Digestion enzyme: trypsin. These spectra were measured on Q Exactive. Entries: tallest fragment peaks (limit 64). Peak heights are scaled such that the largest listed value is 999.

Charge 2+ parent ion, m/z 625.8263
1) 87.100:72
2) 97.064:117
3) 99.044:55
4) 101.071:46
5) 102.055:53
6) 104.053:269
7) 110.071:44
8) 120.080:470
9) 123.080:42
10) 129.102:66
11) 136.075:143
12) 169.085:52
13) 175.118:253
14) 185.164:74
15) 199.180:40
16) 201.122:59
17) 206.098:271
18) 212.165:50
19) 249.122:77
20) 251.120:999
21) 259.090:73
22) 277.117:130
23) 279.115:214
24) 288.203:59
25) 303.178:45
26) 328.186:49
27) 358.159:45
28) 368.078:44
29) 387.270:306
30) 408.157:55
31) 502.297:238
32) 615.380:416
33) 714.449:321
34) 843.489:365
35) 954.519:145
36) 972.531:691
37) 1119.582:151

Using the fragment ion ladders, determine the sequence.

The precursor m/z of 625.8263 at charge 2+ translates to a neutral mass of 1249.638 Da.

y ladder, starting at 19.018 for water plus a proton, read from the C-terminus:
y1 175.118: +156.100 = R
y2 288.203: +113.085 = L/I
y3 387.270: +99.067 = V
y4 502.297: +115.027 = D
y5 615.380: +113.083 = L/I
y6 714.449: +99.069 = V
y7 843.489: +129.040 = E
y8 972.531: +129.042 = E
From the final y ion to the whole peptide (MH+): 278.11 = possibly F + M (order not shown)

b series, read from the N-terminus, starting from a proton (1.007):
b2 279.115: +278.108 = possibly D + Y, or F + M (order not shown)
b3 408.157: +129.042 = E

Result: {278.108}EEVLDVLR, incomplete where a mass is shown. Read L as L or I.

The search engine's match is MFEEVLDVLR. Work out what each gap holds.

278.108 = MF (calculated 278.109)
The peptide's calculated mass is 1249.638 Da.

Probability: 99%
Peak labels: imm. E at 102.055; imm. M at 104.053; imm. F at 120.080; y1 at 175.118; int. FE-CO at 249.122; a2 at 251.120; int. EE at 259.090; int. FE at 277.117; b2 at 279.115; y2 at 288.203; int. VLD at 328.186; int. EEV at 358.159; y3 at 387.270; b3 at 408.157; y4 at 502.297; y5 at 615.380; y6 at 714.449; y7 at 843.489; y8-H2O at 954.519; y8 at 972.531